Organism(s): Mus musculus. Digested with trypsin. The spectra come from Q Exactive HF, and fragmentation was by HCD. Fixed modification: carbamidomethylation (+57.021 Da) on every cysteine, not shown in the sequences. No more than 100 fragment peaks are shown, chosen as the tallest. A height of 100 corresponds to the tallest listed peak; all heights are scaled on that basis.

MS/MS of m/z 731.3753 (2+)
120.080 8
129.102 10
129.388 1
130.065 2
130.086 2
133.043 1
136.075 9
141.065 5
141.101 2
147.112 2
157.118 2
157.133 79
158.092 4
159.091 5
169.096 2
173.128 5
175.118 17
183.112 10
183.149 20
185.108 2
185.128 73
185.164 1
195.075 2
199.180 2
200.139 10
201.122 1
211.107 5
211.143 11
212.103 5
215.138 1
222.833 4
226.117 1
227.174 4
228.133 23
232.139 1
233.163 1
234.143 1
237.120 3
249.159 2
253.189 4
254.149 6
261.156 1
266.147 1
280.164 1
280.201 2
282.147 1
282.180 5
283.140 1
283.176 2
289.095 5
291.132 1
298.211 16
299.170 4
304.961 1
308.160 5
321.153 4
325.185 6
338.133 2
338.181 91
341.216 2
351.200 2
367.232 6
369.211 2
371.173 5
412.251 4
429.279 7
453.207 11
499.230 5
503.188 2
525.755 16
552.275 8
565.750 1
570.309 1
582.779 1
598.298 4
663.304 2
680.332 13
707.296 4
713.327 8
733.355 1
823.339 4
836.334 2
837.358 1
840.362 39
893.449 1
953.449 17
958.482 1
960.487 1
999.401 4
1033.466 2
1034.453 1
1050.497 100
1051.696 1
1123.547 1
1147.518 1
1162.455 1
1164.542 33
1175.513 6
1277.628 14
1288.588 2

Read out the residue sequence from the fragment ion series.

Charge 2+ and m/z 731.3753 put the neutral mass of the precursor at 1460.736 Da.

Starting from water plus a proton (19.018), the y series reads from the C-terminus:
y1 175.118: +156.100 = R
y2 338.181: +163.063 = Y
y3 453.207: +115.026 = D
y4 552.275: +99.068 = V
y5 680.332: +128.057 = Q
y6 840.362: +160.030 = C(+57.02)
y7 953.449: +113.087 = L/I
y8 1050.497: +97.048 = P
y9 1164.542: +114.045 = N
y10 1277.628: +113.086 = L/I
Intact peptide (MH+) less the final y ion: 184.12 = a mass that would fit A + L/I

b ladder, read from the N-terminal end, beginning with a proton (1.007):
b2 185.128: +184.121 = a mass that would fit A + L/I
b3 298.211: +113.083 = L/I
b4 412.251: +114.040 = N

Combined: (184.121 Da)LNPLCQVDYR. These steps give only the mass of each gap. Read L as L or I.

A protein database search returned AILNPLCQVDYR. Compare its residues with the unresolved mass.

AI weighs 184.121, for the gap of 184.121.
The whole peptide comes to 1460.745 Da, against 1460.736 measured.

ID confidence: 99%
Annotated peaks: 175.118 y1, 338.181 y2, 453.207 y3, 552.275 y4, 680.332 y5, 840.362 y6, 953.449 y7, 1050.497 y8, 525.755 y8^2+, 1164.542 y9, 582.779 y9^2+, 1277.628 y10, 185.128 b2, 298.211 b3, 412.251 b4, 158.092 y1-17, 321.153 y2-17, 663.304 y5-17, 823.339 y6-17, 1033.466 y8-17, 1147.518 y9-17, 280.201 b3-18, 893.449 b8-17, 157.133 a2, 183.149 int. PL-28, 199.180 int. IL-28, 200.139 int. LN-28, 211.143 int. PL, 212.103 int. NP, 227.174 int. IL, 228.133 int. LN, 289.095 int. CQ, 325.185 int. LNP, 341.216 int. ILN, 371.173 int. PLC, 499.230 int. PLCQ, 503.188 int. CQVD, 598.298 int. PLCQV, 713.327 int. PLCQVD, 133.043 imm C(cam), 136.075 imm Y